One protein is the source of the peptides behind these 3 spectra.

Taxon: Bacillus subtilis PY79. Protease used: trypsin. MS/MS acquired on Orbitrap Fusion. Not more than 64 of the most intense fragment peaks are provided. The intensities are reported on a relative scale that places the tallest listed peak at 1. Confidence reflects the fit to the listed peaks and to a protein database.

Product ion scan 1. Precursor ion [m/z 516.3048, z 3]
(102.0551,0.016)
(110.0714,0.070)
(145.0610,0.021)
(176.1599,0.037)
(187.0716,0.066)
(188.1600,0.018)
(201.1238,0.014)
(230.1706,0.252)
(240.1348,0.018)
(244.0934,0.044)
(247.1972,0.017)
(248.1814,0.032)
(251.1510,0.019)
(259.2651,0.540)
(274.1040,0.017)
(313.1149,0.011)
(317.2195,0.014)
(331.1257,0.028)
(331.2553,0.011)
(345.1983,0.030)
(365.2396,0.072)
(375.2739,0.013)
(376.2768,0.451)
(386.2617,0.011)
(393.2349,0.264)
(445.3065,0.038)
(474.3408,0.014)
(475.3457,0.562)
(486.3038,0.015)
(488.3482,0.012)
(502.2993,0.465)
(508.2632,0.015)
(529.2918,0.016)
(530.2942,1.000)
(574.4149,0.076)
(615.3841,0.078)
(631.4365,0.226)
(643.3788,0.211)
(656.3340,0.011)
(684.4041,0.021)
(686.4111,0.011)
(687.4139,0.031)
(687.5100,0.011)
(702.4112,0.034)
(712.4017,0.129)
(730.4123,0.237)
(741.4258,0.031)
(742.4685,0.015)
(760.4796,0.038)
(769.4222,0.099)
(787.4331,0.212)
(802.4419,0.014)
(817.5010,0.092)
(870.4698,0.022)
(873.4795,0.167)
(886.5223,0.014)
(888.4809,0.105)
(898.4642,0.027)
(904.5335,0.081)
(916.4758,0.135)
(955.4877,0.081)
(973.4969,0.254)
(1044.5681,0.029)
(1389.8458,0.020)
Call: [+229.1629]-YHLSGEGVVK[+229.1629]
Confidence in the match: 99%
Assigned peaks: 102.0551 (Imm-E), 110.0714 (Imm-H), 145.0610 (internal SG), 187.0716 (internal GE), 201.1238 (internal LS), 230.1706 (whole tag), 244.0934 (internal GEG), 251.1510 (internal HL), 274.1040 (internal SGE), 331.1257 (internal SGEG), 365.2396 (a1), 376.2768 (y1), 393.2349 (b1), 475.3457 (y2), 502.2993 (a2), 530.2942 (b2), 574.4149 (y3), 615.3841 (a3), 631.4365 (y4), 643.3788 (b3), 702.4112 (a4), 712.4017 (b4-H2O), 730.4123 (b4), 742.4685 (y5-H2O), 760.4796 (y5), 769.4222 (b5-H2O), 787.4331 (b5), 817.5010 (y6), 886.5223 (y7-H2O), 888.4809 (a6), 898.4642 (b6-H2O), 904.5335 (y7), 916.4758 (b6), 955.4877 (b7-H2O), 973.4969 (b7)

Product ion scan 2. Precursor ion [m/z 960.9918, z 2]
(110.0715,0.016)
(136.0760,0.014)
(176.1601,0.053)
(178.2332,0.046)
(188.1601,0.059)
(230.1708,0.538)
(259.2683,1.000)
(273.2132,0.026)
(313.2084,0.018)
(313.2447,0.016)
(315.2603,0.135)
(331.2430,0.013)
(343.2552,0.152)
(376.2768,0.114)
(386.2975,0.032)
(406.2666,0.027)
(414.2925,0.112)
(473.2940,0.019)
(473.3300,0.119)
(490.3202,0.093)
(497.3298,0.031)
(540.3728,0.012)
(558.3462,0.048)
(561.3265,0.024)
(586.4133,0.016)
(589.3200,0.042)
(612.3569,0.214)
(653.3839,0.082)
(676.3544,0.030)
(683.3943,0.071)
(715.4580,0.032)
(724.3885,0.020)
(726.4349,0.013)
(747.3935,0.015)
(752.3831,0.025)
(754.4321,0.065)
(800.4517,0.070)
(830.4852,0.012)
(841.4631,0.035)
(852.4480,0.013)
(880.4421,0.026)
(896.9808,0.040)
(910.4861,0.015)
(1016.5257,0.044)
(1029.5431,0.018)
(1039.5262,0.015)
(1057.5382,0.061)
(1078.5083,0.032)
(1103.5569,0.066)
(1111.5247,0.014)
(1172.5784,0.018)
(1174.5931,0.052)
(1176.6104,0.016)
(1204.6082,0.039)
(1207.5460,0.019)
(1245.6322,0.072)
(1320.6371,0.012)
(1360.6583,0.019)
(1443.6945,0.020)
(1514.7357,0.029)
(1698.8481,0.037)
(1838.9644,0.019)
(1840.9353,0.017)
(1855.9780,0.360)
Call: [+229.1629]-LAM[+15.9949]DAASSEFYNK[+229.1629]
Confidence in the match: 99%
Assigned peaks: 136.0760 (Imm-Y), 230.1708 (whole tag), 315.2603 (a1), 343.2552 (b1), 376.2768 (y1), 386.2975 (a2), 414.2925 (b2), 473.2940 (y2-NH3), 490.3202 (y2), 497.3298 (b3-CH4SO), 561.3265 (b3), 612.3569 (b4-CH4SO), 653.3839 (y3), 676.3544 (b4), 683.3943 (b5-CH4SO), 747.3935 (b5), 754.4321 (b6-CH4SO), 800.4517 (y4), 841.4631 (b7-CH4SO), 1016.5257 (y6), 1057.5382 (b9-CH4SO), 1103.5569 (y7), 1174.5931 (y8), 1204.6082 (b10-CH4SO), 1245.6322 (y9), 1360.6583 (y10), 1443.6945 (y11-CH4SO), 1514.7357 (y12-CH4SO)

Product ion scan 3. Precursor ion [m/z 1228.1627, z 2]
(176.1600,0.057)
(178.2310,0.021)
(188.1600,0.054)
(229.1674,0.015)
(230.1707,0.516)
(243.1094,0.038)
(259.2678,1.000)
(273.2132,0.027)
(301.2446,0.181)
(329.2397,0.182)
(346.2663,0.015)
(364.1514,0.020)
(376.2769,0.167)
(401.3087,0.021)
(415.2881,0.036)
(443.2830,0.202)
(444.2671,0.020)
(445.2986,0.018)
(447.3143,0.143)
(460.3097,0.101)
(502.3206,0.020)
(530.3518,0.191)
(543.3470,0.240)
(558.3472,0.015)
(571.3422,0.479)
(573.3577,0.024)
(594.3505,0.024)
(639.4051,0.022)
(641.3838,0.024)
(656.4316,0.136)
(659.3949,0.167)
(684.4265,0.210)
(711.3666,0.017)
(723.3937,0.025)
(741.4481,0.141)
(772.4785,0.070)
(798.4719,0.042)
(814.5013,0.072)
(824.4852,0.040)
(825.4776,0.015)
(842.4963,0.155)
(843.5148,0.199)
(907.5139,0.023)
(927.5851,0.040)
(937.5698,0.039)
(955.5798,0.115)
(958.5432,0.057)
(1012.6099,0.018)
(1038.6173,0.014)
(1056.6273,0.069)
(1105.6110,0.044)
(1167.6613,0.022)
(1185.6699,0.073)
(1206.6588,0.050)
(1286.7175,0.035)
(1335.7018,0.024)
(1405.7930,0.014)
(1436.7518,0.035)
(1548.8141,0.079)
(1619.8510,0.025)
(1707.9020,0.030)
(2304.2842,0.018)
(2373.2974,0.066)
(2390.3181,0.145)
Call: [+229.1629]-VNQIGTLTETFDAIEM[+15.9949]AK[+229.1629]
Confidence in the match: 99%
Assigned peaks: 230.1707 (whole tag), 243.1094 (internal NQ), 301.2446 (a1), 329.2397 (b1), 364.1514 (internal TFD), 376.2769 (y1), 415.2881 (a2), 443.2830 (b2), 447.3143 (y2), 530.3518 (y3-CH4SO), 543.3470 (a3), 571.3422 (b3), 594.3505 (y3), 656.4316 (a4), 659.3949 (y4-CH4SO), 684.4265 (b4), 723.3937 (y4), 741.4481 (b5), 772.4785 (y5-CH4SO), 814.5013 (a6), 824.4852 (b6-H2O), 842.4963 (b6), 843.5148 (y6-CH4SO), 907.5139 (y6), 927.5851 (a7), 937.5698 (b7-H2O), 955.5798 (b7), 958.5432 (y7-CH4SO), 1038.6173 (b8-H2O), 1056.6273 (b8), 1105.6110 (y8-CH4SO), 1167.6613 (b9-H2O), 1185.6699 (b9), 1206.6588 (y9-CH4SO), 1286.7175 (b10), 1335.7018 (y10-CH4SO), 1436.7518 (y11-CH4SO), 1548.8141 (b12), 1619.8510 (b13), 1707.9020 (y14-CH4SO)

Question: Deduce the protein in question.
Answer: Enolase (eno, P37869).

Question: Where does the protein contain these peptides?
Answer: LAMDAASSEFYNK (239-251), YHLSGEGVVK (256-265), VNQIGTLTETFDAIEMAK (340-357).

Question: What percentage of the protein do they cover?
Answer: Residue count: 41 covered of 430 total (10%).